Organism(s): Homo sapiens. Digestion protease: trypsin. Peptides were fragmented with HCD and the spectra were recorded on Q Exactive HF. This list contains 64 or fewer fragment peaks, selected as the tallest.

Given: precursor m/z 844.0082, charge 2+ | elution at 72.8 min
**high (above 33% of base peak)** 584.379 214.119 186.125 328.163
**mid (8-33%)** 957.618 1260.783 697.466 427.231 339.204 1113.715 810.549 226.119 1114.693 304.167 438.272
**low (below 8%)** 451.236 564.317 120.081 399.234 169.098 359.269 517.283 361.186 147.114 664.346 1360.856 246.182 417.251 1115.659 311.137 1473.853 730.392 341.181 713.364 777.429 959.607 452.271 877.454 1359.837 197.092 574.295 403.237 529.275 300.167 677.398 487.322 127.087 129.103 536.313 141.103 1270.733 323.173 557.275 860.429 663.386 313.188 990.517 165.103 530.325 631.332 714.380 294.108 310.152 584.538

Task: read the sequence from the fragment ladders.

The precursor's neutral mass is 1686.002 Da, given m/z 844.0082 and charge 2+.

y series, read from the C-terminus, starting from water plus a proton (19.018):
y1 147.114: +128.096 = K
y2 246.182: +99.068 = V
y3 359.269: +113.087 = L/I
y4 487.322: +128.053 = Q
y5 584.379: +97.057 = P
y6 697.466: +113.087 = L/I
y7 810.549: +113.083 = L/I
y8 957.618: +147.069 = F
y ion 1113.715: +156.097 = perhaps R, or G + V (order unknown)
y ion 1260.783: +147.068 = F
y ion 1359.837: +99.054 = V
Subtract the last y ion from the whole peptide (MH+): 327.17 = a gap, not read here

b fragments, read from the N-terminus, starting with one proton (1.007):
b2 214.119: +213.112 = perhaps G + R, or N + V (order unknown)
b3 328.163: +114.044 = N
b4 427.231: +99.068 = V
b5 574.295: +147.064 = F
b ion 730.392: +156.097 = perhaps R, or G + V (order unknown)
b ion 877.454: +147.062 = F

Reading, N- to C-terminus: [213.112 Da]NVF[156.097 Da]FLLPQLVK (unresolved stretches are given as masses). L is written for L/I.

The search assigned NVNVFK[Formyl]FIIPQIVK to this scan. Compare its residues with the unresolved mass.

213.112 Da is NV, whose residues add up to 213.111.
156.097 Da is K[Formyl], whose residues add up to 156.090.
Whole peptide: calculated 1685.987 Da, measured 1686.002.

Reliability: good, 90%
Fragment ions: 147.114 [y1+], 246.182 [y2+], 359.269 [y3+], 487.322 [y4+], 584.379 [y5+], 697.466 [y6+], 810.549 [y7+], 957.618 [y8+], 1113.715 [y9+], 1260.783 [y10+], 1359.837 [y11+], 214.119 [b2+], 328.163 [b3+], 427.231 [b4+], 574.295 [b5+], 730.392 [b6+], 877.454 [b7+], 129.103 [y1-H2O+], 197.092 [b2-NH3+], 310.152 [b3-H2O+], 311.137 [b3-NH3+], 557.275 [b5-NH3+], 713.364 [b6-NH3+], 860.429 [b7-NH3+], 186.125 [a2+], 300.167 [a3+], 399.234 [a4+], 226.119 [internal PQ], 304.167 [internal FK[Formyl]], 313.188 [internal VNV], 339.204 [internal IPQ], 361.186 [internal NVF], 403.237 [internal VFK[Formyl]], 417.251 [internal K[Formyl]FI], 438.272 [internal PQIV], 451.236 [internal FK[Formyl]F], 517.283 [internal NVFK[Formyl]], 564.317 [internal FK[Formyl]FI], 120.081 [F immonium]